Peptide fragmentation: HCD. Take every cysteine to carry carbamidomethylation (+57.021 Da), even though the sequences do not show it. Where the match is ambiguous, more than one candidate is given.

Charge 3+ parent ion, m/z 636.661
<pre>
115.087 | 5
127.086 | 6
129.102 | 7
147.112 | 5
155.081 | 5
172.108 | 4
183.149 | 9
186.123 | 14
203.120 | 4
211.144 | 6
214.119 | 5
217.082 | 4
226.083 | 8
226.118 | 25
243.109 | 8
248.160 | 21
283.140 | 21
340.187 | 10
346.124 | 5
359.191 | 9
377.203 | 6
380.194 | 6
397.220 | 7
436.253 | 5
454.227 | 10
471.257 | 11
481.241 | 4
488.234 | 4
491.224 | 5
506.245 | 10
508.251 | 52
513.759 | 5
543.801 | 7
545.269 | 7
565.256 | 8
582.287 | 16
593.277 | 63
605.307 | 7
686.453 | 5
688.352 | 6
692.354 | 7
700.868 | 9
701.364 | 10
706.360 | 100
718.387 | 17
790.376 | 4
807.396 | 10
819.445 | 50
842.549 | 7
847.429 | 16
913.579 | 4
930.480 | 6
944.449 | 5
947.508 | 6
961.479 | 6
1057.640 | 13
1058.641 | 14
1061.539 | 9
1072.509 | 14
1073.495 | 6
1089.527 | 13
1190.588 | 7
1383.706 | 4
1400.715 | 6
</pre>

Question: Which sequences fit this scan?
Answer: GPQPQPLENQLLSEETK
Est. probability: 98%

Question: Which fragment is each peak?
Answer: {"147.112": "y1", "248.160": "y2", "377.203": "y3", "506.245": "y4", "593.277": "y5", "706.360": "y6", "819.445": "y7", "947.508": "y8", "1061.539": "y9", "1190.588": "y10", "1400.715": "y12", "700.868": "y12^2", "155.081": "b2", "283.140": "b3", "380.194": "b4", "508.251": "b5", "605.307": "b6", "718.387": "b7", "847.429": "b8", "961.479": "b9", "1089.527": "b10", "129.102": "y1-H2O", "359.191": "y3-H2O", "488.234": "y4-H2O", "688.352": "y6-H2O", "930.480": "y8-NH3", "1383.706": "y12-NH3", "692.354": "y12-NH3^2", "491.224": "b5-NH3", "701.364": "b7-NH3", "944.449": "b9-NH3", "1072.509": "b10-NH3", "127.086": "a2", "183.149": "int PL-CO", "211.144": "int PL", "217.082": "int SE", "226.118": "int PQ", "243.109": "int NQ", "340.187": "int PLE", "346.124": "int SEE", "436.253": "int PQPL", "454.227": "int PLEN", "582.287": "int PLENQ"}

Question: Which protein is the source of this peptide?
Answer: Gamma-aminobutyric acid receptor subunit epsilon (GABRE, P78334), residues 39 to 55.

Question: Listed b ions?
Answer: b2, b3, b4, b5, b6, b7, b8, b9 and b10.